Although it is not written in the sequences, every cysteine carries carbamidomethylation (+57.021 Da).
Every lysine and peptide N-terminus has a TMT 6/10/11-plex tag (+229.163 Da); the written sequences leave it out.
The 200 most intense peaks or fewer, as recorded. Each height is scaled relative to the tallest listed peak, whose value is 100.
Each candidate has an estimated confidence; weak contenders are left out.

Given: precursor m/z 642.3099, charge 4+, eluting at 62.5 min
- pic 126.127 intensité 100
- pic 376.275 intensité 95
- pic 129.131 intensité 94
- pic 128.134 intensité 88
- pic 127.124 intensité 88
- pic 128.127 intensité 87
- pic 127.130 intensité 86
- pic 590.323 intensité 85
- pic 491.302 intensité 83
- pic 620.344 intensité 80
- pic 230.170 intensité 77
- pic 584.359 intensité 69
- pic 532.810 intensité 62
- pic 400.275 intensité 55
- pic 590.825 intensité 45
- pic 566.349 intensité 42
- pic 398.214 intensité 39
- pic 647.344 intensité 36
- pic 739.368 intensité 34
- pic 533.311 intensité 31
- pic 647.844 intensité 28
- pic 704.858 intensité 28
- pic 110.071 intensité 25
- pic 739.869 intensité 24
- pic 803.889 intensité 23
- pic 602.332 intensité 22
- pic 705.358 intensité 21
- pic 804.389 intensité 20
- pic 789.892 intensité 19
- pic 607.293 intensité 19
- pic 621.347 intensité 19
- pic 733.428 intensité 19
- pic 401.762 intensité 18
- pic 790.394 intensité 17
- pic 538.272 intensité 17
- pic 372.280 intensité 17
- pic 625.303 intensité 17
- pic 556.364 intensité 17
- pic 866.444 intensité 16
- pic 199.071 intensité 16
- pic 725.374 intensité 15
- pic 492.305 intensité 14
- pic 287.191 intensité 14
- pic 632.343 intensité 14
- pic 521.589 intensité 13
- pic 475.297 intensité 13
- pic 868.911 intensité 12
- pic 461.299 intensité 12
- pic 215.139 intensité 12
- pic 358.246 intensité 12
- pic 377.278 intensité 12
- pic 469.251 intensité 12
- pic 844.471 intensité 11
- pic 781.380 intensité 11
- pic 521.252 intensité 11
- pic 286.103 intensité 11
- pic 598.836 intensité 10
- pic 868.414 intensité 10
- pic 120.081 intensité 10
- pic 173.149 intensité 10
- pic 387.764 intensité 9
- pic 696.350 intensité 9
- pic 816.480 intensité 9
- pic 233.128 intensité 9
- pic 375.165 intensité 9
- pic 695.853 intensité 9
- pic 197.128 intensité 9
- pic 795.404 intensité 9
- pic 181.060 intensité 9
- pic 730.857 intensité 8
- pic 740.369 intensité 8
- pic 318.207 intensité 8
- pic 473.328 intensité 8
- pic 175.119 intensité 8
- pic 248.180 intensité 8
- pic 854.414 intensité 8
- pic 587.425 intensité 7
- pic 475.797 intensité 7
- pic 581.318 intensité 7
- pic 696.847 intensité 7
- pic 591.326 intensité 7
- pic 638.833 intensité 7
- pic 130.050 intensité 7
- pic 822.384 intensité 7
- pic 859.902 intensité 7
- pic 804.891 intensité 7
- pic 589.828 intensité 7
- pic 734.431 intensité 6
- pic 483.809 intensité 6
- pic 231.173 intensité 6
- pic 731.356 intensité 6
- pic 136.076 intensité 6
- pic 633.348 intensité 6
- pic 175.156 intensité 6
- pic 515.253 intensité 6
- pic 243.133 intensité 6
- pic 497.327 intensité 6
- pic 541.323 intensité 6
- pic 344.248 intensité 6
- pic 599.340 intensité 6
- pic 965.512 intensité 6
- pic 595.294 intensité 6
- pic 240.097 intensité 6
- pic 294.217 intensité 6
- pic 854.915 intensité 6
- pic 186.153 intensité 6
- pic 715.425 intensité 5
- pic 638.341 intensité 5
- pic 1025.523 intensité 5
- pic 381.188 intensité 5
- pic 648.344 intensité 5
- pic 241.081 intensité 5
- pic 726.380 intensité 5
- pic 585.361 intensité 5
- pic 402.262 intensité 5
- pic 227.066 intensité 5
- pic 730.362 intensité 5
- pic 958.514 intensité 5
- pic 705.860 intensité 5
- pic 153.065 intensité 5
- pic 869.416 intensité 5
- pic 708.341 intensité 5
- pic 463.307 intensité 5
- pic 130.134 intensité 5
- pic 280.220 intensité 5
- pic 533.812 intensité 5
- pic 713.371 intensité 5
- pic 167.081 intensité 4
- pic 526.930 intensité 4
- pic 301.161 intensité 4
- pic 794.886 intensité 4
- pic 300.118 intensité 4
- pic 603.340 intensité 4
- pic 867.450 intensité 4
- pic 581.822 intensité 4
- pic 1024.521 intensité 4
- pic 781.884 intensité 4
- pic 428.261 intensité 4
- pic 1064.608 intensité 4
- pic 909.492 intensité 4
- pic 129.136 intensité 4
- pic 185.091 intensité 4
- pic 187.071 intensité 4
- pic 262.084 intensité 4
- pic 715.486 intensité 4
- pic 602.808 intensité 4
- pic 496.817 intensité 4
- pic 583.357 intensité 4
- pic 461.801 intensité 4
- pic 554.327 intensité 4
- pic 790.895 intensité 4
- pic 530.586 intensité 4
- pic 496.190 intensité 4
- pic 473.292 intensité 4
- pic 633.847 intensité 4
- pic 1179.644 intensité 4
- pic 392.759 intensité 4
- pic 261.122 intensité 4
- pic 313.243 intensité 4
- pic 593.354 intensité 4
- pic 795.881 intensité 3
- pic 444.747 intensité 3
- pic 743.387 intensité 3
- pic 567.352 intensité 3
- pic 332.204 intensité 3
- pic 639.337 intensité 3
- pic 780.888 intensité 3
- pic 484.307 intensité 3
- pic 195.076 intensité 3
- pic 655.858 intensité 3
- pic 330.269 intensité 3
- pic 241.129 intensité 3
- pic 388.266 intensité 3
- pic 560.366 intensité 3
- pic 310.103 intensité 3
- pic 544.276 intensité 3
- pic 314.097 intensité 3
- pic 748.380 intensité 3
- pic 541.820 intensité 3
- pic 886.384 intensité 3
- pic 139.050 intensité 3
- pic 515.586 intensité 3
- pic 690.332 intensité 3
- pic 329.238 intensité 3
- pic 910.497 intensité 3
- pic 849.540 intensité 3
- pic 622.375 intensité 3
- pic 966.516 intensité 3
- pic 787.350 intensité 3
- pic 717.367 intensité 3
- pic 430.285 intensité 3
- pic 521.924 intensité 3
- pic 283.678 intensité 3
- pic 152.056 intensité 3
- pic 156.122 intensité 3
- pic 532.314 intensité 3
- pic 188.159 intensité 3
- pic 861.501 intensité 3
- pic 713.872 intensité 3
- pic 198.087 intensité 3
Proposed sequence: KQSFDDNDS[Phospho]EELEDK 99%
Mods: phosphorylation on S9; Chemical formula: C97[13C]12H172N22[15N]3O43P; Cleavages seen: 12 of 14; Protein match: Eukaryotic translation initiation factor 5B (EIF5B, O60841); Position in protein: 105-119; Organism: Homo sapiens; Measured neutral mass: 2565.210 Da; Order not shown by the fragments: S9-E11
Ion assignments: 120.081 immonium F, 126.127 tag reporter, 127.124 tag reporter, 127.130 tag reporter, 128.127 tag reporter, 128.134 tag reporter, 129.131 tag reporter, 129.136 tag reporter, 130.134 tag reporter, 215.139 internal EL-CO, 230.170 intact tag, 231.173 intact tag+i, 243.133 internal EL, 294.217 b1(2+), 358.246 b2(2+), 376.275 y1, 377.278 y1+i, 392.759 b3-H2O(2+), 401.762 b3(2+), 402.262 b3(2+)+i, 473.292 y2-H2O, 475.297 b4(2+), 475.797 b4(2+)+i, 491.302 y2, 492.305 y2+i, 532.810 b5(2+), 533.311 b5(2+)+i, 533.812 b5(2+)+2i, 581.318 b6-H2O(2+), 581.822 b6-H2O(2+)+i, 587.425 b1, 590.323 b6(2+), 590.825 b6(2+)+i, 591.326 b6(2+)+2i, 602.332 y3-H2O, 603.340 y3-H2O+i, 620.344 y3, 621.347 y3+i, 638.341 b7-H2O(2+), 638.833 b7-NH3(2+), 639.337 b7-NH3(2+)+i, 647.344 b7(2+), 647.844 b7(2+)+i, 648.344 b7(2+)+2i, 695.853 b8-H2O(2+), 696.350 b8-NH3(2+), 696.847 b8-NH3(2+)+i, 704.858 b8(2+), 705.358 b8(2+)+i, 705.860 b8(2+)+2i, 715.486 b2, 733.428 y4, 734.431 y4+i, 739.368 b9-H3PO4(2+), 739.869 b9-H3PO4(2+)+i, 740.369 b9-H3PO4(2+)+2i, 803.889 b10-H3PO4(2+), 804.389 b10-H3PO4(2+)+i, 804.891 b10-H3PO4(2+)+2i, 868.414 b11-H3PO4(2+), 868.911 b11-H3PO4(2+)+i, 869.416 b11-H3PO4(2+)+2i, 1064.608 b5, 1179.644 b6

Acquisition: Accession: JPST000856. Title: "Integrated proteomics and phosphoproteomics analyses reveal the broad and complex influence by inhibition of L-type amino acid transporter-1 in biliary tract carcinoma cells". Sampled organism(s): Homo sapiens. The sample: strain: HuCCT1; material: biliary tract cancer cells; extract: IMAC phosphopeptide enrichment. Proteins were digested with trypsin. These spectra were measured on Q Exactive.